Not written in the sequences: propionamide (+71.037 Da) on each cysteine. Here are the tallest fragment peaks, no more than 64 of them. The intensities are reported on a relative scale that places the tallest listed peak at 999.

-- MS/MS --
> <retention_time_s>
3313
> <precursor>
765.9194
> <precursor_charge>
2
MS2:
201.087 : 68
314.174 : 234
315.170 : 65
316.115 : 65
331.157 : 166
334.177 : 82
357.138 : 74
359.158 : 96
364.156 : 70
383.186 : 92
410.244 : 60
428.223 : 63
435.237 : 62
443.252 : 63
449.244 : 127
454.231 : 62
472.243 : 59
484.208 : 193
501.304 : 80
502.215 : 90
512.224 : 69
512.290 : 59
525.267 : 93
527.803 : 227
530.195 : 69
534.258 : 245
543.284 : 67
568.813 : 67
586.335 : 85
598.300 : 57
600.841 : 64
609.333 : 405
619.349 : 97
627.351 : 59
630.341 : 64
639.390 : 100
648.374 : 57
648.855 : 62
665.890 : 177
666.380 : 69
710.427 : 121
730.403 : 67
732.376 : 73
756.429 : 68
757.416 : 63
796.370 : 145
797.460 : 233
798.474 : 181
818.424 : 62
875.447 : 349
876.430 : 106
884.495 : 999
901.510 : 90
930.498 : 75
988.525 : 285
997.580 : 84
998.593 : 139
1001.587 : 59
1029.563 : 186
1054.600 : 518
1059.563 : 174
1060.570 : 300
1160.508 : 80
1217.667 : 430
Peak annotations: y5 639.390, y6 +A 710.427, y7 +S 797.460, y8 +S 884.495, y9 +I 997.580, y10 +G 1054.600, y10++ 527.803, y11 +Y 1217.667, y11++ 609.333, y12++ +I 665.890, y13++ +E 730.403, b2 +AE 201.087, b3 +I 314.174, b5 +YG 534.258, p-NH3++ 757.416, int. IYG 334.177
What it could be:
- AEIYGISSAHTLLR, 0.99
Chemical formula: C68H111N19O21 | Calculated mass: 1529.8202 Da | Share of listed intensity explained: 45% | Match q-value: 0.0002 | Protein: Alpha-aminoadipic semialdehyde synthase, mitochondrial (AASS, Q9UDR5) | Precursor neutral mass: 1529.824 Da

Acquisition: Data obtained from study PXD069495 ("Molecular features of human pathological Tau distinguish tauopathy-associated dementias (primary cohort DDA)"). This sample is of Homo sapiens origin. Recorded for this sample: material: cerebral cortex; clinical group: chronic traumatic encephalopathy; extract: sarkosyl-insoluble fraction. The digesting enzyme was trypsin. Measured on timsTOF Pro.